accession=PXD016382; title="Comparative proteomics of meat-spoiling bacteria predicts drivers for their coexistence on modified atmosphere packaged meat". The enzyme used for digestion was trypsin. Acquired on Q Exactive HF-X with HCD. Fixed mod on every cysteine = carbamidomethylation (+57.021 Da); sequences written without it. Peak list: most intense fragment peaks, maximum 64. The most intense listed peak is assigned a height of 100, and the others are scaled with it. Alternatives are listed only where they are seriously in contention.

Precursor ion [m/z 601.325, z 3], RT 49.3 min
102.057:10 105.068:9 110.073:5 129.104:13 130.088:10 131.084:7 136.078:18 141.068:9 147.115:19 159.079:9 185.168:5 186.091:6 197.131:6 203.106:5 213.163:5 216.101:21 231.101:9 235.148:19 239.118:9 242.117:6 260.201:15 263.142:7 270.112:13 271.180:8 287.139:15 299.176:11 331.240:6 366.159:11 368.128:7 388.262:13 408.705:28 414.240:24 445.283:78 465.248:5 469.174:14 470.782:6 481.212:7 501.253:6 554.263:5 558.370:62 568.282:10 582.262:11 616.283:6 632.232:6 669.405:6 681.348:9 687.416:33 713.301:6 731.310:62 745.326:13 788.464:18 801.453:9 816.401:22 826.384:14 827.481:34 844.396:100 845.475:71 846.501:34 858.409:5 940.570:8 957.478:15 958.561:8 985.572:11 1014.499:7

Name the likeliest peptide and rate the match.
VYTHDDIIGTEIGGALK
Probability correct: 0.99
Other possibilities: n/a

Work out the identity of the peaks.
102.057	imm. E
110.073	imm. H
129.104	y1-H2O
130.088	y1-NH3
131.084	internal-GT-CO
136.078	imm. Y
141.068	internal-GT-H2O
147.115	y1
159.079	internal-GT
186.091	internal-GGA
203.106	internal-TE-CO
231.101	internal-TE
235.148	a2
239.118	internal-TH
260.201	y2
263.142	b2
299.176	internal-IGGA
331.240	y3
366.159	b6^2
368.128	internal-HDD
388.262	y4
414.240	y9-H2O^2
445.283	y5
469.174	internal-THDD
470.782	y10-H2O^2
481.212	internal-HDDI
501.253	b4
558.370	y6
616.283	b5
669.405	y7-H2O
687.416	y7
713.301	b6-H2O
731.310	b6
788.464	y8
816.401	a7
826.384	b7-H2O
827.481	y9-H2O
844.396	b7
957.478	b8
1014.499	b9

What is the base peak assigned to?
The ion b7 gives the peak at m/z 844.396; it corresponds to the first 7 residues (VYTHDDI), charge 1+.

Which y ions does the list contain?
y1, y2, y3, y4, y5, y6, y7 and y8.

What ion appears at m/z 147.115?
That peak, m/z 147.115, is y1: the last residue (K), charge 1+.

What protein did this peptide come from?
Glycerol-3-phosphate dehydrogenase [NAD(P)+] (gpsA, A0A291C1L3, Brochothrix thermosphacta), residues 178 to 194.